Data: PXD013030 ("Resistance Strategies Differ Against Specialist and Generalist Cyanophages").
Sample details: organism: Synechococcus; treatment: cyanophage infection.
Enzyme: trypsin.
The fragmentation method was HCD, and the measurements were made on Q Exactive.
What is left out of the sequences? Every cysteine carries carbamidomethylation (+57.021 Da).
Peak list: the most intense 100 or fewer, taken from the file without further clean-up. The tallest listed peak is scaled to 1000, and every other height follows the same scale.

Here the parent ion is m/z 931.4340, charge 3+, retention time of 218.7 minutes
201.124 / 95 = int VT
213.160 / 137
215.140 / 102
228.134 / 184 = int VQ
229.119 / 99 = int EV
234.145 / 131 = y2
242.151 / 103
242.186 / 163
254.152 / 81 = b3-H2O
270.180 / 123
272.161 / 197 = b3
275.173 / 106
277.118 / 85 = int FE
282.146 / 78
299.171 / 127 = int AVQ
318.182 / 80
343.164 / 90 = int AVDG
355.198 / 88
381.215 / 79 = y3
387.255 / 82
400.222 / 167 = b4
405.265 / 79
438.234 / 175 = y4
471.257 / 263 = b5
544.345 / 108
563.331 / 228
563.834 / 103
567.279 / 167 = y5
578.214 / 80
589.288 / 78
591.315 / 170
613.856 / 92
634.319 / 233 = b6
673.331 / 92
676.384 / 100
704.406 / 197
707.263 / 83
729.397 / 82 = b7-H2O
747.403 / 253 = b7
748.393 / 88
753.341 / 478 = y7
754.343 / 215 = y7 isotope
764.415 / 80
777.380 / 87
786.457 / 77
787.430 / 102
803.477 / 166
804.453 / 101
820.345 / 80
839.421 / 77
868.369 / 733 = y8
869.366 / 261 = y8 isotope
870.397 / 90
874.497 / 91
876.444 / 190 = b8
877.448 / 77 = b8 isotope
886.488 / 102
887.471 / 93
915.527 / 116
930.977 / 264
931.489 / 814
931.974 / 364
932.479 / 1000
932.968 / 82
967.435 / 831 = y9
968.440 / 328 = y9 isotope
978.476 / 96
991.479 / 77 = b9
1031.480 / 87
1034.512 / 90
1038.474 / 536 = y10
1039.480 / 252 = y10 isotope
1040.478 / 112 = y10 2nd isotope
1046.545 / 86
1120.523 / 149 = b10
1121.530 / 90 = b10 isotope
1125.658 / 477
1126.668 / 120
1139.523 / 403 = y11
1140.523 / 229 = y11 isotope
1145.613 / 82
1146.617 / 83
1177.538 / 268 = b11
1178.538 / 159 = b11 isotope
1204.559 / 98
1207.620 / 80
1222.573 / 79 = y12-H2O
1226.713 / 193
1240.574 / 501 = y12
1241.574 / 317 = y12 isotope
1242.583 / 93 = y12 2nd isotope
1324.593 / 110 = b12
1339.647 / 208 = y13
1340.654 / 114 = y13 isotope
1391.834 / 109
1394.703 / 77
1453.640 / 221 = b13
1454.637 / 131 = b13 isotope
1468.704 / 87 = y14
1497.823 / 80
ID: TAVQAYLEDEGFEVTTAVDGEEGFSK
Confidence: 0.99
Modifications: none; Calculated mass: 2791.2712 Da; Share of listed intensity explained: 55%; Backbone bonds with an ion: 21 of 25; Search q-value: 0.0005; Precursor neutral mass: 2791.280 Da